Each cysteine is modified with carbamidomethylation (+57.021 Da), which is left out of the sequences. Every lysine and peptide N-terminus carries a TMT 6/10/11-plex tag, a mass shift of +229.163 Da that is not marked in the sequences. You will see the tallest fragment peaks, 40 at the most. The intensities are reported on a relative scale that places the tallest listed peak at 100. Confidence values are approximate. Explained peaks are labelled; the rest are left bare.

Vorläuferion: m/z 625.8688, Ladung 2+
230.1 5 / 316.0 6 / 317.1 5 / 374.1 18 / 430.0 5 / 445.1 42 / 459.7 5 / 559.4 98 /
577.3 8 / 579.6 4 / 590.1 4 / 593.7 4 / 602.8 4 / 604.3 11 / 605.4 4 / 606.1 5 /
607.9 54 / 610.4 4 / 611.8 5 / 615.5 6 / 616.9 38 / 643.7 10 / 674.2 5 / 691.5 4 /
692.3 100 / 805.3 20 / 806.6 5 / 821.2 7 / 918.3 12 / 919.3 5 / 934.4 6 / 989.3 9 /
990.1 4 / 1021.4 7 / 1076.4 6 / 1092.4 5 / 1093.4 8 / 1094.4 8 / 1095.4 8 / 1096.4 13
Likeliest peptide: no confident match

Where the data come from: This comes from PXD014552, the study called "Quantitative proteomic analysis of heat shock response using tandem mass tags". Origin (species): Saccharomyces cerevisiae. The sample: run type: fraction series; method: TMT 2-plex, multinotch SPS-MS3, Orbitrap Fusion; fraction: fraction 8. Fragment m/z values are accurate only to about 0.5.